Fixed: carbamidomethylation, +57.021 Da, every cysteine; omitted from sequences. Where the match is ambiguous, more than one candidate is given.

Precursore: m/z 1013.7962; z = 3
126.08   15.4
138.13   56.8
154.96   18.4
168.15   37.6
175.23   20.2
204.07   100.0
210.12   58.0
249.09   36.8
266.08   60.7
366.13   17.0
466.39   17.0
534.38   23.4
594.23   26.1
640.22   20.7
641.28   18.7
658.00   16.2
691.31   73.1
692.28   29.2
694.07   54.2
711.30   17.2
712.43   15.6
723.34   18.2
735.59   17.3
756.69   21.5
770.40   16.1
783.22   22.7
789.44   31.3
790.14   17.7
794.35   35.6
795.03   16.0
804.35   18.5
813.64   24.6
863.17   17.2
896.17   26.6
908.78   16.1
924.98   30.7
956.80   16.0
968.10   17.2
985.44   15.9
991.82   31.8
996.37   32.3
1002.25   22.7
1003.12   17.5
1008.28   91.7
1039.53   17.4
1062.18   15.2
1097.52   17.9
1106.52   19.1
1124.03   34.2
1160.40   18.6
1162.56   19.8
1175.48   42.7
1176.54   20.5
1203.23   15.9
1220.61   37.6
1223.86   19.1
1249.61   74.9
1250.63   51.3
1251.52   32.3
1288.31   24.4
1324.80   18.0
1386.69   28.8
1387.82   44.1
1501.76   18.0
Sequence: HQEAQEACSSQ(+0.98)GLILHGSGMLLPCGSDR
Reliability: likely, 75%
Alternative assignments: none found
Measured neutral mass: 3038.367 Da
Peak assignments: 175.23 y1 | 249.09 b2-NH3 | 266.08 b2 | 594.23 y5 or b5 | 658.00 b12++ | 691.31 y6 | 692.28 y6 M+1 | 694.07 y13++ | 723.34 b6 | 794.35 b7 | 804.35 y7 | 896.17 b16++ | 956.80 y18++ | 968.10 b18++ | 996.37 b19++ | 1062.18 b20++ | 1175.48 b22++ or y11-NH3 | 1223.86 y23++ or b23++ | 1249.61 y12 | 1250.63 y12 M+1 | 1386.69 y13 | 1387.82 y26++

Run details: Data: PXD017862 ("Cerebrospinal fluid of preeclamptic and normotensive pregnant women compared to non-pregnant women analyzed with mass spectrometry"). This one is from Homo sapiens. Experimental condition: material: cerebrospinal fluid. Protease: trypsin. Setup: Orbitrap Fusion Lumos, HCD. Fragments were measured at unit resolution, so match them within 0.5 m/z.